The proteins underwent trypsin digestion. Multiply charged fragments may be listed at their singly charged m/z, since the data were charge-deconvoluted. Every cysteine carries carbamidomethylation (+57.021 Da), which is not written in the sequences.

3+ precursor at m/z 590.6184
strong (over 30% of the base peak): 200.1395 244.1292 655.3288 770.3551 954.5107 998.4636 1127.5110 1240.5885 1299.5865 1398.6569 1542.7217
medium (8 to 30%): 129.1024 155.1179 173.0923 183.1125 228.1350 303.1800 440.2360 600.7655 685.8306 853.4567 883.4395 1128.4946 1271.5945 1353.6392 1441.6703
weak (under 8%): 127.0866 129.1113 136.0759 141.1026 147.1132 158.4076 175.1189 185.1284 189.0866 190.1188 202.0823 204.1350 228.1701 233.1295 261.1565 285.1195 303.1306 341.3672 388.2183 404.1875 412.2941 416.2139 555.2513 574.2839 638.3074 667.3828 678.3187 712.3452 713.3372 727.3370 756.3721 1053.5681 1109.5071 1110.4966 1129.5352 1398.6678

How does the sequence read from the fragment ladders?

The precursor, m/z 590.6184 with charge state 3+, has neutral mass 1768.833 Da.

y ladder from the C-terminus, baseline water + proton = 19.018:
y1 175.1189: +156.1011 = R
y2 303.1800: +128.0611 = Q
y3 440.2360: +137.0560 = H
y5 655.3288: +215.0928 = a gap consistent with N + T, or Q + S
y6 770.3551: +115.0263 = D
y7 883.4395: +113.0844 = L/I
y8 998.4636: +115.0241 = D
y9 1127.5110: +129.0474 = E
y10 1240.5885: +113.0775 = L/I
y12 1441.6703: +201.0818 = a gap consistent with N + S
y13 1542.7217: +101.0514 = T
Beyond the last y ion, up to the whole peptide (MH+): 227.12 = a gap consistent with A + R, or L/I + N, or Q + V

b-ion series, N-terminus onward, starting at 1.007 (a proton):
b2 228.1350: +227.1277 = a gap consistent with A + R, or L/I + N, or Q + V
b4 416.2139: +188.0789 = a gap consistent with G + M, or S + T

Between the cleavages of b 416.2139 and y 1441.6703, by the precursor mass: 87.04 = S
Between the cleavages of b 416.2139 and y 1240.5885, by the precursor mass: 114.05 = N

Partial sequence: {227.1277}TSNLEDLD{215.0928}HQR. Leu and Ile weigh the same, so both are written L.

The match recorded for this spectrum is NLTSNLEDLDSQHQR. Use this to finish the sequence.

227.1277: NL, 227.127 by calculation
215.0928: SQ, 215.091 by calculation
Peptide mass: 1768.834 Da (calculated).

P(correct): 0.99
Labelled peaks: 200.1395 (a2), 998.4636 (y8), 1542.7217 (y13), 1127.5110 (y9), 655.3288 (y5), 770.3551 (y6), 1240.5885 (y10), 1441.6703 (y12), 440.2360 (y3), 228.1350 (b2), 883.4395 (y7), 303.1800 (y2), 1109.5071 (y9-H2O), 202.0823 (internal SN), 555.2513 (y9-H2O^2), 303.1306 (internal TSN), 175.1189 (y1), 416.2139 (b4), 638.3074 (y5-NH3), 388.2183 (a4), 189.0866 (internal TS), 285.1195 (internal TSN-H2O)